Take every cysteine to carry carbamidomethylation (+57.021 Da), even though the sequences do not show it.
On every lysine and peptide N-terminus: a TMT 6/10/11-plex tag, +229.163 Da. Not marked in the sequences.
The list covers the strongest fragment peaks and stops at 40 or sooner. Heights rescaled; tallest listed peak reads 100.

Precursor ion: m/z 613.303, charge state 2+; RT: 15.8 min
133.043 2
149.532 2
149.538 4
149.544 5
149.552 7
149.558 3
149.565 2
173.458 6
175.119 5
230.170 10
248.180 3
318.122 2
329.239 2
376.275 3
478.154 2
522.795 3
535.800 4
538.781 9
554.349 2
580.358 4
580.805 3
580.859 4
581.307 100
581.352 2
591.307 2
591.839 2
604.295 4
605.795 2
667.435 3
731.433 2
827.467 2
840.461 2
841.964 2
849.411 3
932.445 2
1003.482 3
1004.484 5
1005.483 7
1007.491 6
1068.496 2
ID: M(ox)QIICCR
Est. probability: 0.90
Mods: oxidation on M1 | Formula: C46[13C]4H89N14[15N]O14S3 | Theoretical neutral mass: 1224.5980 Da | Intensity explained: 57% | Bond coverage: 3 of 6 | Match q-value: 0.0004 | Protein: Acrosomal protein SP-10 (ACRV1, P26436) | Organism: Homo sapiens | Neutral mass: 1224.591 Da | Order not shown by the fragments: Q2-I4
Explained peaks: 133.043 -> imm(C(cam)); 175.119 -> y1+; 230.170 -> intact tag; 318.122 -> y2-NH3+; 478.154 -> y3-NH3+; 554.349 -> b3-CH4SO+; 581.307 -> precursor-CH4SO++; 604.295 -> precursor-H2O++; 667.435 -> b4-CH4SO+; 731.433 -> b4+; 827.467 -> b5-CH4SO+; 849.411 -> y6+

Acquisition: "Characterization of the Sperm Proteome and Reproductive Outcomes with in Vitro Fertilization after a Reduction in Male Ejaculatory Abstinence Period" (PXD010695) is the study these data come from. Sample source (organism): Homo sapiens. Conditions of this sample: material: sperm from semen; clinical group: normal. Protease for the digest: trypsin. Instrument: Orbitrap Fusion; fragmentation: HCD.